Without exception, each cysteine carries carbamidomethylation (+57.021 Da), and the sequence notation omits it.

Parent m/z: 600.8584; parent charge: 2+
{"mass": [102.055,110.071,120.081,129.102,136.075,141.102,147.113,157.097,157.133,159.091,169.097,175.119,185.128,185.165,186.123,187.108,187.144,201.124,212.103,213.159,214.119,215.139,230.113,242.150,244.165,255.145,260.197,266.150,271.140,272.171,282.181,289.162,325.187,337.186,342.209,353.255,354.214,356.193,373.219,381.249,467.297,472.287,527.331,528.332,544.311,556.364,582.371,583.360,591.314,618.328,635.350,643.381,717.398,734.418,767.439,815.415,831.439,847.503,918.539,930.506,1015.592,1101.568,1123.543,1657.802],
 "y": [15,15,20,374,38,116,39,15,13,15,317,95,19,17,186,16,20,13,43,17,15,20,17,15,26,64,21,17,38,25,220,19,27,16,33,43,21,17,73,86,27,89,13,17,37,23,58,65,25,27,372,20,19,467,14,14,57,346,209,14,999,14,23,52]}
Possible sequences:
  GKPAIVYVPTR (90%)
  GKPAIVYVTPR (5%)
These differ by one swap of neighbours.
Modified residues: none
Molecular formula: C56H93N15O14
Theoretical neutral mass: 1199.7026 Da
Matched intensity: 72%
Bond coverage: 8 of 10
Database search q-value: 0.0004
Precursor neutral mass: 1199.702 Da
Residues whose order the peaks leave open: G1-K2, P9-T10
Peak identities (top candidate): 1015.592 y9; 734.418 y6; 635.350 y5; 847.503 y7; 169.097 b2-NH3; 282.181 internal PAI; 918.539 y8; 186.123 b2; 175.119 y1; 472.287 y4; 381.249 internal PAIV; 373.219 y3; 136.075 imm(Y); 544.311 internal PAIVY; 467.297 b5; 618.328 y5-NH3; 354.214 b4; 643.381 internal PAIVYV; 717.398 y6-NH3; 185.128 internal AI; 266.150 b3-NH3; 185.165 internal IV-CO; 356.193 y3-NH3; 213.159 internal IV; 337.186 b4-NH3; 157.133 internal AI-CO

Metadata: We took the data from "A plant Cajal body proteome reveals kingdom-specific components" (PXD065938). The origin of the sample is Nicotiana benthamiana. Conditions of this sample: material: leaf nuclear fractions and isolated Cajal bodies; extract: fluorescence-activated sorted nuclei and particles, crosslink reversed; method: label-free, Orbitrap Exploris 480, top20 HCD; pooled peak list. Protease for the digest: trypsin. Multiply charged fragments may be listed at their singly charged m/z, since the data were charge-deconvoluted.